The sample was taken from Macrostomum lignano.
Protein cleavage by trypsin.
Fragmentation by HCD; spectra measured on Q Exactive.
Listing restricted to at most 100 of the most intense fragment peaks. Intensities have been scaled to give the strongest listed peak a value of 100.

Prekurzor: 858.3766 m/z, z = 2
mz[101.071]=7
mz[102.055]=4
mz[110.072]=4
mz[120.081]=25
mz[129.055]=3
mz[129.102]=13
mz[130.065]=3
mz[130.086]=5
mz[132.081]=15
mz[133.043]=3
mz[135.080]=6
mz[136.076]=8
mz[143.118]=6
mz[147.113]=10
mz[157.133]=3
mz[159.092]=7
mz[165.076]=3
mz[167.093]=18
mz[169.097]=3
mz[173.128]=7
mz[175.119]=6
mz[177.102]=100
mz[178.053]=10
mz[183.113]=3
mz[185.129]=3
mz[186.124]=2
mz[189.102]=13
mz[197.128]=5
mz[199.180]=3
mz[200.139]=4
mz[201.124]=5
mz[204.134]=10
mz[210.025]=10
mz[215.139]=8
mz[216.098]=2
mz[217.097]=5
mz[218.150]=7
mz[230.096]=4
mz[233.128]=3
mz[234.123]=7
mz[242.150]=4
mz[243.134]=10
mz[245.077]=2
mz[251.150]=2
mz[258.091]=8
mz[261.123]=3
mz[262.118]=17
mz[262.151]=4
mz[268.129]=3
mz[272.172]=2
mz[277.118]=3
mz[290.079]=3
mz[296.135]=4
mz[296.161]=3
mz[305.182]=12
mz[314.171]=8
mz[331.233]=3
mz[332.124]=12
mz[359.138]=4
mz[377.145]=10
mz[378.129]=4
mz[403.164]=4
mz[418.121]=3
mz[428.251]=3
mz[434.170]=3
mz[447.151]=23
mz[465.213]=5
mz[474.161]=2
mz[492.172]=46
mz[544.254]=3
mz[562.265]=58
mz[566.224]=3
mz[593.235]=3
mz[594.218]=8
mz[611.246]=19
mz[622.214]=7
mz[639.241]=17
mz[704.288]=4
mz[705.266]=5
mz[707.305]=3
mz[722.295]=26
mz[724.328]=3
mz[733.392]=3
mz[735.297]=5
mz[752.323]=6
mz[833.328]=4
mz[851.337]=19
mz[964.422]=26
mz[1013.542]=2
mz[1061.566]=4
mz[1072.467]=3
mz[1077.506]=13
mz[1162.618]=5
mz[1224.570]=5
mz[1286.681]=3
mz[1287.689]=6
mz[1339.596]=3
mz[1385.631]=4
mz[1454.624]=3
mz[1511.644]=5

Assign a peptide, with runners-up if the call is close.
(cam)-FGDDFLLEC(cam)PC(cam)TGK - 0.85 or other - 0.15

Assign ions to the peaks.
immonium E	102.06
immonium F	120.08
y1-H2O	129.10
y1-NH3	130.09
immonium C(cam)	133.04
y1	147.11
a1	177.10
y2-H2O	186.12
y2	204.13
int. LE-CO	215.14
int. C(cam)P-CO	230.10
a2	234.12
int. LE	243.13
int. C(cam)P	258.09
b2	262.12
int. EC(cam)	290.08
y3	305.18
b3-H2O	359.14
b3	377.15
int. DDF	378.13
int. LEC(cam)	403.16
int. C(cam)PC(cam)	418.12
y4	465.21
b4-H2O	474.16
b4	492.17
y5-H2O	544.25
y5	562.27
a5	611.25
b5	639.24
y6-H2O	704.29
y6-NH3	705.27
y6	722.30
a6	724.33
b6	752.32
y7-H2O	833.33
y7	851.34
y8	964.42
y9	1077.51
y10	1224.57
y11	1339.60
y12	1454.62
y13	1511.64

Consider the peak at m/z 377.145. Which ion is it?
m/z 377.145 is assigned as b3, that is, the first 3 residues (FGD), charge 1+.